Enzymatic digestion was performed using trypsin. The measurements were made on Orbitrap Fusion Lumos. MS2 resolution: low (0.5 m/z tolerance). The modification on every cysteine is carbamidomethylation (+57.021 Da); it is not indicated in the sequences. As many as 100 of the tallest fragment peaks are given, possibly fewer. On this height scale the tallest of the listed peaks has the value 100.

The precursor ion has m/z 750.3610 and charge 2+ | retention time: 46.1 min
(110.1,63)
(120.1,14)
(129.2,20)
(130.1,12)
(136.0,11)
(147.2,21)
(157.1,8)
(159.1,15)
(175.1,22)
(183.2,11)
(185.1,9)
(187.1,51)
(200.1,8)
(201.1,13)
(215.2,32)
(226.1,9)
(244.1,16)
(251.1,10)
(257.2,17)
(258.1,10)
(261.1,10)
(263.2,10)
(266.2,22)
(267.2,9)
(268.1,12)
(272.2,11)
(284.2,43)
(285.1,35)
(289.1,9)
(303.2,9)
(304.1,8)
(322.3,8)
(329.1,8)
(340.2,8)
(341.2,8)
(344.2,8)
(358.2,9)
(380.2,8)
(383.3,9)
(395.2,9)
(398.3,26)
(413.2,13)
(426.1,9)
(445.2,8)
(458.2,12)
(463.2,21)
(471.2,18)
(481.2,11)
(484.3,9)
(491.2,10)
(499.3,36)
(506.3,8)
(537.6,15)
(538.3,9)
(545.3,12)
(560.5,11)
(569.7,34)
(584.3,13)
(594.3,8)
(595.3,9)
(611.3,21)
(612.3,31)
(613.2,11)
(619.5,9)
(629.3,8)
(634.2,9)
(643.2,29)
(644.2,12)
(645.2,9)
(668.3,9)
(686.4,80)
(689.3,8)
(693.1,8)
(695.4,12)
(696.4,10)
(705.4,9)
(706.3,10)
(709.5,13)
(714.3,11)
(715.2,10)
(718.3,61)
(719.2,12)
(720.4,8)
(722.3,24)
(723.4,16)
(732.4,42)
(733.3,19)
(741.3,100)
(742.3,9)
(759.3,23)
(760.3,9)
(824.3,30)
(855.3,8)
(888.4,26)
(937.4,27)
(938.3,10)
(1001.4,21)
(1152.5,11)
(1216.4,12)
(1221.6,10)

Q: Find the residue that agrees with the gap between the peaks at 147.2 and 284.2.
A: The gap amounts to 137.0; the matching residue is histidine (H) at residue mass 137.1.

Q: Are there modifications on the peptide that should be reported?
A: Yes, specifically oxidation on M6.

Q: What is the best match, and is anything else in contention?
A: TIFHLM(ox)PCAEHK [99%]

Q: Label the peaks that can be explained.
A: 110.1 = imm H | 120.1 = imm F | 147.2 = y1 | 187.1 = a2 | 215.2 = b2 | 266.2 = y2-H2O | 284.2 = y2 | 344.2 = b3-H2O | 395.2 = y3-H2O | 413.2 = y3 | 481.2 = b4-H2O | 484.3 = y4 | 499.3 = b4 | 569.7 = y9^2 | 594.3 = b5-H2O | 612.3 = b5 | 613.2 = b5+i | 759.3 = b6 | 760.3 = b6+i | 888.4 = y7 | 1001.4 = y8

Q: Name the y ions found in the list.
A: y1, y2, y3, y4, y7, y8 and y9.

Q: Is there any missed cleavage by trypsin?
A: No site was missed.

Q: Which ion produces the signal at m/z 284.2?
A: m/z 284.2 is assigned as y2, that is, the last 2 residues (HK), charge 1+.